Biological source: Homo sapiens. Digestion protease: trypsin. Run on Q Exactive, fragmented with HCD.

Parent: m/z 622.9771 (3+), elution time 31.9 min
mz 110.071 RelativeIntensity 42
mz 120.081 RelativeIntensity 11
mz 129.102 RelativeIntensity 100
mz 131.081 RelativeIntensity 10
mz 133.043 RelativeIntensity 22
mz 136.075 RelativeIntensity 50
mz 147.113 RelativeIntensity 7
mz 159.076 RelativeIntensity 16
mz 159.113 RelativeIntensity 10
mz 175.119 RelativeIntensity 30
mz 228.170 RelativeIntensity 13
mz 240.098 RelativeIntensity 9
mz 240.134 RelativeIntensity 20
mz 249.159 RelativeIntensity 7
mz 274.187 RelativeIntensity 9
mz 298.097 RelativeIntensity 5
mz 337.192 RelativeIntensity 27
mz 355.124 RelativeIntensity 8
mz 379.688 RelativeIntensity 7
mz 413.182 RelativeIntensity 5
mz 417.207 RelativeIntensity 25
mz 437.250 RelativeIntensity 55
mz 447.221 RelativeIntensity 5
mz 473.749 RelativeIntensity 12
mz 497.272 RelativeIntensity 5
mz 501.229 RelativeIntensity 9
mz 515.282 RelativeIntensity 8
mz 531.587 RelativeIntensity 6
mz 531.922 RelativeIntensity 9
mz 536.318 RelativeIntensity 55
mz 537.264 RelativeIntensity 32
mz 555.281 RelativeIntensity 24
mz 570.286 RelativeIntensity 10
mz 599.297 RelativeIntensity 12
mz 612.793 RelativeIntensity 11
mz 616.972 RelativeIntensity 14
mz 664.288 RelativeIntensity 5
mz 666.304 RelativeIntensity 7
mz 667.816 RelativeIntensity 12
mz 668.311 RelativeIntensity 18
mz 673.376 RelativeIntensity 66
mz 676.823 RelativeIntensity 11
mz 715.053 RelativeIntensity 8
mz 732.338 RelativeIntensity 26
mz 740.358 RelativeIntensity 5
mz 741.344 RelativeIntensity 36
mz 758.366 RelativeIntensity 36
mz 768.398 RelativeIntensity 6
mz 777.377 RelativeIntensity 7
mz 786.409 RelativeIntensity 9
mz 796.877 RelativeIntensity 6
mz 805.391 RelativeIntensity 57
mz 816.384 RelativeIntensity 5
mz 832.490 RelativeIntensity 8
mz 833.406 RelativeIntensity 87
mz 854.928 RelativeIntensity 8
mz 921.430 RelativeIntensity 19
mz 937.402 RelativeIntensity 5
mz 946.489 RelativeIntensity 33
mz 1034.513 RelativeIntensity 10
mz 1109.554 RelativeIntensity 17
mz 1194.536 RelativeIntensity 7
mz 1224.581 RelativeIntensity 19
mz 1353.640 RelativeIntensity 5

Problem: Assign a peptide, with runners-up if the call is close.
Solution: ASVKEQDYLC(cam)HVYVR [0.99]

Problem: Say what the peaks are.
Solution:
175.119,y1 +R
274.187,y2 +V
437.250,y3 +Y
536.318,y4 +V
673.376,y5 +H
337.192,y5++
833.406,y6 +C(cam)
417.207,y6++
946.489,y7 +L
473.749,y7++
1109.554,y8 +Y
555.281,y8++
1224.581,y9 +D
612.793,y9++
676.823,y10++ +Q
741.344,y11++ +E
805.391,y12++ +K
537.264,y12+++
854.928,y13++ +V
570.286,y13+++
599.297,y14+++ +S
159.076,b2 +AS
515.282,b5 +VKE
758.366,b7 +QD
379.688,b7++
921.430,b8 +Y
1034.513,b9 +L
1194.536,b10 +C(cam)
666.304,b11++ +H
816.384,y6-NH3
667.816,y10-H2O++
668.311,y10-NH3++
732.338,y11-H2O++
796.877,y12-NH3++
240.134,b3-H2O
497.272,b5-H2O
740.358,b7-H2O
131.081,a2
616.972,precursor-H2O+++
228.170,VK internal
298.097,C(cam)H internal
501.229,KEQD internal
110.071,H immonium
133.043,C(cam) immonium
136.075,Y immonium